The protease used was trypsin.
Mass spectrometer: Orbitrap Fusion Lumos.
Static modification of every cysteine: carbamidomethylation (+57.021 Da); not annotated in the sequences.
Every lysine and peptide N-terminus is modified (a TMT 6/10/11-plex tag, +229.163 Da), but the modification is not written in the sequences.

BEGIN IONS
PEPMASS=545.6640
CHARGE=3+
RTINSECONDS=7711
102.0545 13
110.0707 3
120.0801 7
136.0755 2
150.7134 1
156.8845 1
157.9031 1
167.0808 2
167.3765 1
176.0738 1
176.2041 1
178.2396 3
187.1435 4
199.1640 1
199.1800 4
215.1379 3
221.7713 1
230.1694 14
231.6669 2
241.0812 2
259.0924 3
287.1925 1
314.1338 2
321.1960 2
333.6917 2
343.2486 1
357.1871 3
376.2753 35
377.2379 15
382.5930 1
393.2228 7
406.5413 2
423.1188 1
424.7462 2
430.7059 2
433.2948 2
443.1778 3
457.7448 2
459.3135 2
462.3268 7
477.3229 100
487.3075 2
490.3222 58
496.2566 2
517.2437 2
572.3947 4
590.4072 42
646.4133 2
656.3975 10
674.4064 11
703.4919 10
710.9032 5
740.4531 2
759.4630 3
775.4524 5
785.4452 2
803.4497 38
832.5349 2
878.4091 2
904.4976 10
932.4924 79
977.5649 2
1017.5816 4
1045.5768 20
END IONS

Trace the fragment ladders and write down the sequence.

The precursor, m/z 545.6640 with charge state 3+, has neutral mass 1633.970 Da.

y series | from C-terminus | start H2O + H+ (19.018):
y1 376.2753: +357.2575 = K(+229.16)
y2 477.3229: +101.0476 = T
y3 590.4072: +113.0843 = L/I
y4 703.4919: +113.0847 = L/I
y5 832.5349: +129.0430 = E
Last y -> MH+ (whole peptide): 802.44 = an open gap

b series (read from the N-terminus; start 1.007, a proton):
b1 377.2379: +376.2306 = F with the terminal +229.16
b2 490.3222: +113.0843 = L/I
b4 674.4064: +184.0842 = possibly P + S (order not shown)
b5 803.4497: +129.0433 = E
b6 932.4924: +129.0427 = E
b7 1045.5768: +113.0844 = L/I
Subtract the last b ion from the whole peptide (MH+, less water): 571.39 = an open gap

Combined: FL[184.0842 Da]EELLTK. These steps give only the mass of each gap. Leu and Ile weigh the same, so both are written L.

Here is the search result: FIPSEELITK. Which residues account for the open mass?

The gap of 184.0842 is PS, calculated 184.085.
Total: 1633.970 Da calculated, 1633.970 Da from the precursor.

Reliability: confident
Fragment annotation: 477.32: y2, 932.49: b6, 490.32: b2, 590.41: y3, 803.45: b5, 376.28: y1, 1045.58: b7, 377.24: b1, 230.17: intact tag, 102.05: immonium E, 674.41: b4, 904.50: a6, 656.40: b4-18, 703.49: y4, 462.33: a2, 120.08: immonium F, 775.45: a5, 1017.58: a7, 572.39: y3-18, 187.14: internal IT-28, 443.18: internal PSEE, 215.14: internal IT, 259.09: internal EE, 314.13: internal PSE, 241.08: internal EE-18, 459.31: y2-18, 832.53: y5, 785.45: b5-18, 646.41: a4, 287.19: y3-17^2+